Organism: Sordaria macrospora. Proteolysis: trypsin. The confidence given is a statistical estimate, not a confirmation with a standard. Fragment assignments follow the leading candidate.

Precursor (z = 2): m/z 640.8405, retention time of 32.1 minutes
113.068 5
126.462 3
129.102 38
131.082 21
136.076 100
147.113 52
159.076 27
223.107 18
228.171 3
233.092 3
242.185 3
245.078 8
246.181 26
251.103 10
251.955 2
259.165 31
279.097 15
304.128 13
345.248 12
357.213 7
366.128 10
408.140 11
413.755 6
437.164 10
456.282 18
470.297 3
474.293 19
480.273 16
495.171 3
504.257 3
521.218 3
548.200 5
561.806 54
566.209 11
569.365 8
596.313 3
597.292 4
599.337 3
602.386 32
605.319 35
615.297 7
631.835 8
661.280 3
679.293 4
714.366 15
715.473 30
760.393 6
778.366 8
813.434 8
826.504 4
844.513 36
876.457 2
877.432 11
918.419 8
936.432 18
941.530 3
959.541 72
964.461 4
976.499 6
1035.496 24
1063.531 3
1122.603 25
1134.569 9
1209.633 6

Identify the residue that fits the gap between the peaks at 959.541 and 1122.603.
Delta = 163.062; match: tyrosine (Y) (residue mass 163.063).

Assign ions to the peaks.
y1-18 = 129.102, a2 = 131.082, Y immonium = 136.076, y1 = 147.113, b2 = 159.076, internal SY-28 = 223.107, y2-18 = 228.171, internal SY-18 = 233.092, internal IK = 242.185, internal DE = 245.078, y2 = 246.181, internal SY = 251.103, internal YD = 279.097, b3-18 = 304.128, y3 = 345.248, internal KEV = 357.213, internal SYD = 366.128, internal YDE = 408.140, y7-18^2+ = 413.755, b4 = 437.164, y4-18 = 456.282, internal IKEV = 470.297, y4 = 474.293, y8^2+ = 480.273, internal SYDE = 495.171, b5-18 = 548.200, y9^2+ = 561.806, b5 = 566.209, y10-18^2+ = 596.313, y5 = 602.386, y10^2+ = 605.319, precursor-18^2+ = 631.835, b6-18 = 661.280, b6 = 679.293, y6 = 715.473, y7-18 = 826.504, y7 = 844.513, b8-18 = 918.419, b8 = 936.432, y8-18 = 941.530, y8 = 959.541, b9 = 1035.496, y9 = 1122.603, b10 = 1134.569, y10 = 1209.633

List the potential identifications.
{"ASYDEIKEVVK": "confident"}